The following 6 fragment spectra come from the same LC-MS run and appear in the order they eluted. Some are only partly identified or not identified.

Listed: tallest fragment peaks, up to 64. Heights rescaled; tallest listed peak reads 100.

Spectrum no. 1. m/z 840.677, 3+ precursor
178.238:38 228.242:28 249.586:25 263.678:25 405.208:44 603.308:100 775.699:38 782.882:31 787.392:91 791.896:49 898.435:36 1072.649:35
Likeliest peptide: SS[Phospho]NPPARSQS[Phospho]SDTEQPSPTSGGGK picked at isotope +1
How sure: 5%
Other candidates: SS[Phospho]NPPARS[Phospho]QSSDTEQPSPTSGGGK picked at isotope +1 5%; SS[Phospho]NPPARSQSS[Phospho]DTEQPSPTSGGGK picked at isotope +1 5%; S[Phospho]S[Phospho]NPPARSQSSDTEQPSPTSGGGK picked at isotope +1 5%
Positional isomers that this scan does not fully resolve.
Fragment ions for the first candidate:
178.238 38 ?
228.242 28 ?
249.586 25 ?
263.678 25 ?
405.208 44 y5+
603.308 100 y7+
775.699 38 ?
782.882 31 ?
787.392 91 y9+
791.896 49 ?
898.435 36 y10-NH3+
1072.649 35 ?

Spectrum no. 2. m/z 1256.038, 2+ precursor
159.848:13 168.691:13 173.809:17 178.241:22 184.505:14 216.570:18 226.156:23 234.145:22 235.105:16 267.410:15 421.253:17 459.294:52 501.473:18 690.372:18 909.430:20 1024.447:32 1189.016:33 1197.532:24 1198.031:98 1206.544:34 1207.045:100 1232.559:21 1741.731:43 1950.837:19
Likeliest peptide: WLHSGRGDDAS[Phospho]EEGQN[Deamidated]GSSPKSK picked at isotope +1
How sure: 55%
Other candidates: none found
Fragment ions:
159.848 13 ?
168.691 13 ?
173.809 17 ?
178.241 22 ?
184.505 14 ?
216.570 18 ?
226.156 23 ?
234.145 22 y2+
235.105 16 ?
267.410 15 ?
421.253 17 ?
459.294 52 y4+
501.473 18 ?
690.372 18 y7+
909.430 20 b8+
1024.447 32 b9+
1189.016 33 ?
1197.532 24 ?
1198.031 98 ?
1206.544 34 p-H3PO4++
1207.045 100 p-H3PO4++ isotope
1232.559 21 ?
1741.731 43 ?
1950.837 19 ?

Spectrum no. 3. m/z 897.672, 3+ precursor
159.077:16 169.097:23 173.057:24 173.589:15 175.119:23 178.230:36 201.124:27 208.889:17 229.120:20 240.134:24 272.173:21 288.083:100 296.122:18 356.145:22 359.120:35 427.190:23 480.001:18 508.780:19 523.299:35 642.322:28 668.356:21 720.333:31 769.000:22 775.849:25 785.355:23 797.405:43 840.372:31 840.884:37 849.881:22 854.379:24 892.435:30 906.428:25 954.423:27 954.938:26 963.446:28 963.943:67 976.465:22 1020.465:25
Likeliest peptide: DGDALDLEES[Phospho]S[Phospho]S[Phospho]SEHAERPPGPR
How sure: 25%
Other candidates: DGDALDLEES[Phospho]S[Phospho]SS[Phospho]EHAERPPGPR 25%; DGDALDLEES[Phospho]SS[Phospho]S[Phospho]EHAERPPGPR 20%; DGDALDLEESS[Phospho]S[Phospho]S[Phospho]EHAERPPGPR 15%
Positional isomers that this scan does not fully resolve.
Fragment ions for the first candidate:
159.077 16 ?
169.097 23 ?
173.057 24 b2+
173.589 15 ?
175.119 23 y1+
178.230 36 ?
201.124 27 ?
208.889 17 ?
229.120 20 ?
240.134 24 ?
272.173 21 y2+
288.083 100 b3+
296.122 18 ?
356.145 22 ?
359.120 35 b4+
427.190 23 ?
480.001 18 ?
508.780 19 y9++
523.299 35 y5+
642.322 28 ?
668.356 21 ?
720.333 31 ?
769.000 22 ?
775.849 25 ?
785.355 23 ?
797.405 43 ?
840.372 31 ?
840.884 37 ?
849.881 22 ?
854.379 24 ?
892.435 30 ?
906.428 25 ?
954.423 27 ?
954.938 26 ?
963.446 28 ?
963.943 67 ?
976.465 22 ?
1020.465 25 ?

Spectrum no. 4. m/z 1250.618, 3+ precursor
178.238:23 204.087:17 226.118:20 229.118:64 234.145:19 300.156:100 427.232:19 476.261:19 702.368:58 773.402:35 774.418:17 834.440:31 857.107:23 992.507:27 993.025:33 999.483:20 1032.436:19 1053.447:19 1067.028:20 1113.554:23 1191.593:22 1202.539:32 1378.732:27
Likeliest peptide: VEAIPNSKSEEETS[Phospho]PLVTHQNPAGPVAIAPELESK picked at isotope +1
How sure: 30%
Other candidates: VEAIPNSKS[Phospho]EEETSPLVTHQNPAGPVAIAPELESK picked at isotope +1 5%; VEAIPNS[Phospho]KSEEETSPLVTHQNPAGPVAIAPELESK picked at isotope +1 5%; VEAIPNSKSEEET[Phospho]SPLVTHQNPAGPVAIAPELESK picked at isotope +1 5%
Positional isomers that this scan does not fully resolve.
Fragment ions for the first candidate:
178.238 23 ?
204.087 17 ?
226.118 20 int. PAG
229.118 64 b2+
234.145 19 y2+
300.156 100 b3+
427.232 19 int. PNSK
476.261 19 ?
702.368 58 y6+
773.402 35 y7+
774.418 17 ?
834.440 31 ?
857.107 23 ?
992.507 27 ?
993.025 33 ?
999.483 20 ?
1032.436 19 ?
1053.447 19 ?
1067.028 20 ?
1113.554 23 ?
1191.593 22 ?
1202.539 32 ?
1378.732 27 ?

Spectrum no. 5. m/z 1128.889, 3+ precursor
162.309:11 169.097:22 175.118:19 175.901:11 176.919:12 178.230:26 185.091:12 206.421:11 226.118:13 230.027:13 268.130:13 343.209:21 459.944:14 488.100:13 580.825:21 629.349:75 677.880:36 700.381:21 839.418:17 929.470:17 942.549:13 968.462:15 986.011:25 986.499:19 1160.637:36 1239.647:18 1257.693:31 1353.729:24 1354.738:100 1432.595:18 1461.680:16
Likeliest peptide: APPSPHIAPS[Phospho]PWGPSSPTGQPPPGAQSSVVIFR picked at isotope +1
How sure: 25%
Other candidates: APPSPHIAPSPWGPSS[Phospho]PTGQPPPGAQSSVVIFR picked at isotope +1 15%; APPSPHIAPS[Phospho]PWGPSSPTGQ[Deamidated]PPPGAQSSVVIFR 10%
Fragment ions for the first candidate:
162.309 11 ?
169.097 22 b2+
175.118 19 y1+
175.901 11 ?
176.919 12 ?
178.230 26 ?
185.091 12 int. PS
206.421 11 ?
226.118 13 int. QP
230.027 13 ?
268.130 13 ?
343.209 21 ?
459.944 14 ?
488.100 13 ?
580.825 21 y11++
629.349 75 y12++
677.880 36 y13++
700.381 21 b7+
839.418 17 ?
929.470 17 ?
942.549 13 ?
968.462 15 ?
986.011 25 ?
986.499 19 ?
1160.637 36 y11+
1239.647 18 ?
1257.693 31 y12+
1353.729 24 ?
1354.738 100 y13+
1432.595 18 ?
1461.680 16 ?

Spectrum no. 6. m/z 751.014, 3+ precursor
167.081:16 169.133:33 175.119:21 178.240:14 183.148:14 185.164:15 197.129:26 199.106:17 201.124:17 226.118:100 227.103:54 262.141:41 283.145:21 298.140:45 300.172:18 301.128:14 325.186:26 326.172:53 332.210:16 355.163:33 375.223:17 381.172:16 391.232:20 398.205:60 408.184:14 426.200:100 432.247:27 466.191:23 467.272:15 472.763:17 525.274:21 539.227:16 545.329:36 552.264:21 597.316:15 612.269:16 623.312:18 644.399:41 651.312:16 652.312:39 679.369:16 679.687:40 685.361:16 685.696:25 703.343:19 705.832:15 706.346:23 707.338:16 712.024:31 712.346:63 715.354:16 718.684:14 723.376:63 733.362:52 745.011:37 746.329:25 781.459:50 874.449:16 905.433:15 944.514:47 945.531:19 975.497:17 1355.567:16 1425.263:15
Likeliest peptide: QRSLS[Phospho]TSGES[Phospho]LYHVLGLDK picked at isotope +1
How sure: 25%
Other candidates: QRS[Phospho]LSTSGES[Phospho]LYHVLGLDK picked at isotope +1 20%; QRSLSTS[Phospho]GES[Phospho]LYHVLGLDK picked at isotope +1 10%; QRSLST[Phospho]SGES[Phospho]LYHVLGLDK picked at isotope +1 10%
Positional isomers that this scan does not fully resolve.
Fragment ions for the first candidate:
167.081 16 ?
169.133 33 ?
175.119 21 ?
178.240 14 ?
183.148 14 ?
185.164 15 ?
197.129 26 ?
199.106 17 ?
201.124 17 ?
226.118 100 ?
227.103 54 ?
262.141 41 y2+
283.145 21 ?
298.140 45 ?
300.172 18 ?
301.128 14 ?
325.186 26 ?
326.172 53 ?
332.210 16 ?
355.163 33 ?
375.223 17 y3+
381.172 16 ?
391.232 20 y7++
398.205 60 ?
408.184 14 ?
426.200 100 ?
432.247 27 y4+
466.191 23 ?
467.272 15 b4-H2O+
472.763 17 y8++
525.274 21 ?
539.227 16 ?
545.329 36 y5+
552.264 21 ?
597.316 15 ?
612.269 16 ?
623.312 18 ?
644.399 41 y6+
651.312 16 ?
652.312 39 ?
679.369 16 ?
679.687 40 ?
685.361 16 ?
685.696 25 ?
703.343 19 ?
705.832 15 y12++
706.346 23 ?
707.338 16 ?
712.024 31 ?
712.346 63 ?
715.354 16 ?
718.684 14 ?
723.376 63 ?
733.362 52 ?
745.011 37 p-NH3+++
746.329 25 ?
781.459 50 y7+
874.449 16 ?
905.433 15 ?
944.514 47 y8+
945.531 19 ?
975.497 17 ?
1355.567 16 ?
1425.263 15 ?

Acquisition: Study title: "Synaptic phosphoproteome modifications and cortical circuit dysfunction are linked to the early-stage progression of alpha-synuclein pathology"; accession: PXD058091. The origin of the sample is Mus musculus. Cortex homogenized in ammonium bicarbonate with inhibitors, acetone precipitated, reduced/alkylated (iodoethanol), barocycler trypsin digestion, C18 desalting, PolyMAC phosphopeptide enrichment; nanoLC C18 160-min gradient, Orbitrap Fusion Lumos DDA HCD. The sample: strain: C57; material: sensorimotor cortex homogenate; treatment: monomeric alpha-synuclein (control); time: 3 months post-injection; extract: phosphopeptide enrichment (PolyMAC). Peptides were generated by digestion with trypsin. The instrument was Orbitrap Fusion Lumos, and the fragmentation method was HCD.